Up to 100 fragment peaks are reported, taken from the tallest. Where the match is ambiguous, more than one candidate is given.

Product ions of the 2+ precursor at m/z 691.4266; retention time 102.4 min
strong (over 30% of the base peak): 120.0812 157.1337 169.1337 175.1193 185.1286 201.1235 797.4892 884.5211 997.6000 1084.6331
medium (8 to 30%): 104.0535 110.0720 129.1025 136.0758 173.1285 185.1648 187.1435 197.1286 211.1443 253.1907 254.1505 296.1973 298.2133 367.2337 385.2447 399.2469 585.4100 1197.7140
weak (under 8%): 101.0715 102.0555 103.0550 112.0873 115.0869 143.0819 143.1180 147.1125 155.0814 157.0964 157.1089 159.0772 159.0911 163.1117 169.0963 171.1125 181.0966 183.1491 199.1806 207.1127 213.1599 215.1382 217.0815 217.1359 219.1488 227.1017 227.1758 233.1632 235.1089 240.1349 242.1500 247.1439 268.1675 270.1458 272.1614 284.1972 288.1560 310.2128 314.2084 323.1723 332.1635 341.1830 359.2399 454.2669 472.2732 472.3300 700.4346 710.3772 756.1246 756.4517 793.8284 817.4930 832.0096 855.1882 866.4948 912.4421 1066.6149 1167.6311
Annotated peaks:
m/z 175.1193: y1
m/z 359.2399: y3
m/z 472.3300: y4
m/z 585.4100: y5
m/z 700.4346: y6
m/z 797.4892: y7
m/z 399.2469: y7(2+)
m/z 884.5211: y8
m/z 997.6000: y9
m/z 1084.6331: y10
m/z 1197.7140: y11
m/z 185.1286: b2
m/z 298.2133: b3
m/z 385.2447: b4
m/z 157.1089: y1-H2O
m/z 1066.6149: y10-H2O
m/z 367.2337: b4-H2O
m/z 157.1337: a2
m/z 173.1285: int(LS-CO)
m/z 199.1806: int(LL-CO)
m/z 201.1235: int(LS)
m/z 227.1758: int(LL)
m/z 270.1458: int(SLS-H2O)
m/z 288.1560: int(SLS)
m/z 296.1973: int(LLS-H2O)
m/z 314.2084: int(LLS)
m/z 112.0873: imm. R-NH3
Possible peptides: {"ALLSLSPDLLALR": "99%"}
Modified residues: none; Formula: C63H112N16O18; Precursor mass error: +3.3 ppm; Matched intensity: 66%; Cleavages seen: 10 of 12; Protein: Tetratricopeptide repeat protein (MXAN_1423, Q1DCE3); Precursor neutral mass: 1380.839 Da

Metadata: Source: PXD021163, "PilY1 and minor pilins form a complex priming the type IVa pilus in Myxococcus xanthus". Species of origin: Myxococcus xanthus DK 1622. The sample: strain: DK1622 derivative. Digestion of the proteins employed trypsin. Instrument used: Q Exactive.